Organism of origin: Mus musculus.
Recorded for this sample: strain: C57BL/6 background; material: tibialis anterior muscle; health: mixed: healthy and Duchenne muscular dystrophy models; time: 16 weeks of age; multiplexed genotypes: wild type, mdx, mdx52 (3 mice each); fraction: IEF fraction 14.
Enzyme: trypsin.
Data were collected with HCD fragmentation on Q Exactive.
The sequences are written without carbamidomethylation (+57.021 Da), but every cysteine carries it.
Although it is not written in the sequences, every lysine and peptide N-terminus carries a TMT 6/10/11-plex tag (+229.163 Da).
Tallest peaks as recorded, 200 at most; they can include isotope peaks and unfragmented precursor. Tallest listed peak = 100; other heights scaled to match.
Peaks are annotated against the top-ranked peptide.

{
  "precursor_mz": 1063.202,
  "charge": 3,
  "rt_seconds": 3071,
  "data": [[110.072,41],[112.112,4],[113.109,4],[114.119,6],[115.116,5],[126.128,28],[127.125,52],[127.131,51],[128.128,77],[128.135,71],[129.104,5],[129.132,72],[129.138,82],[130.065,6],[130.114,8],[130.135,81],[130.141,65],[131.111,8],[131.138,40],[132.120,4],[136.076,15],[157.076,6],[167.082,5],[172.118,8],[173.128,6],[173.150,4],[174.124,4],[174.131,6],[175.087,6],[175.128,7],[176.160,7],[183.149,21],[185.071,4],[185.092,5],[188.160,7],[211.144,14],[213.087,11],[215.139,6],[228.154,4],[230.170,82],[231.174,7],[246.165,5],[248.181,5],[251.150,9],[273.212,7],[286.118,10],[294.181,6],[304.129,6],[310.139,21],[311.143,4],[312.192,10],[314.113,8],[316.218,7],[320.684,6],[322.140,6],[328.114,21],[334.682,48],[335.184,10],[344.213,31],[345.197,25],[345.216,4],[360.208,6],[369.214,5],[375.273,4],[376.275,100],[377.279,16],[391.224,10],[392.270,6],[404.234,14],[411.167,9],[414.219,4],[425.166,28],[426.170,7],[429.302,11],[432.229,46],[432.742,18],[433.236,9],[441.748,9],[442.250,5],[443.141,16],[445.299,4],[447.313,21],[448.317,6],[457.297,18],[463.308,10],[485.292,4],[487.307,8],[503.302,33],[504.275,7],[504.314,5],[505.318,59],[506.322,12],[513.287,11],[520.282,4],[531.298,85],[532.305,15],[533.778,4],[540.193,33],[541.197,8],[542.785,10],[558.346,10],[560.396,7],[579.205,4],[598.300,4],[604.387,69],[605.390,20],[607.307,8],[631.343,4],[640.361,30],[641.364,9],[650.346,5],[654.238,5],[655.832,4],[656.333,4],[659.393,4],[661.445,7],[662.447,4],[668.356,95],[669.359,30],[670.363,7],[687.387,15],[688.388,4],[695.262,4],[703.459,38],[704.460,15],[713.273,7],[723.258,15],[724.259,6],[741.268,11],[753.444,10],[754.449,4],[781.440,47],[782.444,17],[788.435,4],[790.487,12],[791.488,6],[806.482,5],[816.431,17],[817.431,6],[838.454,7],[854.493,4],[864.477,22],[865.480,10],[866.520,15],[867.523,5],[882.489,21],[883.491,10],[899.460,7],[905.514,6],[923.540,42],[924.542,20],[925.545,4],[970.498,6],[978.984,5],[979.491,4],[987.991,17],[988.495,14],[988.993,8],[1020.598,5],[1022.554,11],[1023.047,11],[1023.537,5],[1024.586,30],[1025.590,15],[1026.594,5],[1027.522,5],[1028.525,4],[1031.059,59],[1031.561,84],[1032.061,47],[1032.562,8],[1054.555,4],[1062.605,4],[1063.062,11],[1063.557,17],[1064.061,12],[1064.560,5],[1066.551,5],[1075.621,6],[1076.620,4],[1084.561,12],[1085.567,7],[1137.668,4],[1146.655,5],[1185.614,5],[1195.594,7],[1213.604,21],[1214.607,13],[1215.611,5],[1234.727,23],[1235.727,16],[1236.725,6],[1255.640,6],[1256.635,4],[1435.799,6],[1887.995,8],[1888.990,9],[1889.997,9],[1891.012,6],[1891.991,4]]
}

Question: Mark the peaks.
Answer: 376.275 -> y1, 505.318 -> y2, 604.387 -> y3, 703.459 -> y4, 866.520 -> y5, 923.540 -> y6, 1024.586 -> y7, 1137.668 -> y8, 1234.727 -> y9, 1435.799 -> y12, 987.991 -> y17²⁺, 345.197 -> b1, 432.229 -> b2, 531.298 -> b3, 668.356 -> b4, 334.682 -> b4²⁺, 781.440 -> b5, 391.224 -> b5²⁺, 882.489 -> b6, 441.748 -> b6²⁺, 1084.561 -> b7, 542.785 -> b7²⁺, 1213.604 -> b8, 607.307 -> b8²⁺, 655.832 -> b9²⁺, 487.307 -> y2-H2O, 294.181 -> y3-NH3²⁺, 978.984 -> y17-H2O²⁺, 414.219 -> b2-H2O, 513.287 -> b3-H2O, 650.346 -> b4-H2O, 864.477 -> b6-H2O, 432.742 -> b6-H2O²⁺, 1066.551 -> b7-H2O, 533.778 -> b7-H2O²⁺, 1195.594 -> b8-H2O, 598.300 -> b8-H2O²⁺, 404.234 -> a2, 503.302 -> a3, 640.361 -> a4, 753.444 -> a5, 854.493 -> a6, 1185.614 -> a8, 167.082 -> internal SP-H2O, 183.149 -> internal PL-CO, 185.092 -> internal SP, 211.144 -> internal PL, 213.087 -> internal PD, 215.139 -> internal LT, 251.150 -> internal HL, 286.118 -> internal TW(+15.99)-H2O, 304.129 -> internal TW(+15.99), 310.139 -> internal PPD, 312.192 -> internal PLT, 322.140 -> internal TGY, 328.114 -> internal PDD, 369.214 -> internal PLTG, 425.166 -> internal PPDD, 443.141 -> internal PDDD, 540.193 -> internal PPDDD, 631.343 -> internal PLTGYV, 110.072 -> imm. H, 136.076 -> imm. Y, 230.170 -> intact tag, 126.128 -> reporter ion, 127.125 -> reporter ion, 127.131 -> reporter ion, 128.128 -> reporter ion, 128.135 -> reporter ion, 129.132 -> reporter ion, 129.138 -> reporter ion, 130.135 -> reporter ion, 130.141 -> reporter ion, 131.138 -> reporter ion, 231.174 -> intact tag isotope, 311.143 -> internal PPD isotope, 335.184 -> b4²⁺ isotope, 377.279 -> y1 isotope, 426.170 -> internal PPDD isotope, 433.236 -> b2 isotope, 442.250 -> b6²⁺ isotope, 506.322 -> y2 isotope, 532.305 -> b3 isotope, 541.197 -> internal PPDDD isotope, 605.390 -> y3 isotope, 641.364 -> a4 isotope, 656.333 -> b9²⁺ isotope, 669.359 -> b4 isotope, 670.363 -> b4 2nd isotope, 704.460 -> y4 isotope, 754.449 -> a5 isotope, 782.444 -> b5 isotope, 865.480 -> b6-H2O isotope, 867.523 -> y5 isotope, 883.491 -> b6 isotope, 924.542 -> y6 isotope, 925.545 -> y6 2nd isotope, 979.491 -> y17-H2O²⁺ isotope, 988.495 -> y17²⁺ isotope, 988.993 -> y17²⁺ 2nd isotope, 1025.590 -> y7 isotope, 1026.594 -> y7 2nd isotope, 1085.567 -> b7 isotope, 1214.607 -> b8 isotope, 1215.611 -> b8 2nd isotope, 1235.727 -> y9 isotope, 1236.725 -> y9 2nd isotope

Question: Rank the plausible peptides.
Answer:
1. DSVHLTW(+15.99)EPPDDDGGSPLTGYVVEK	0.90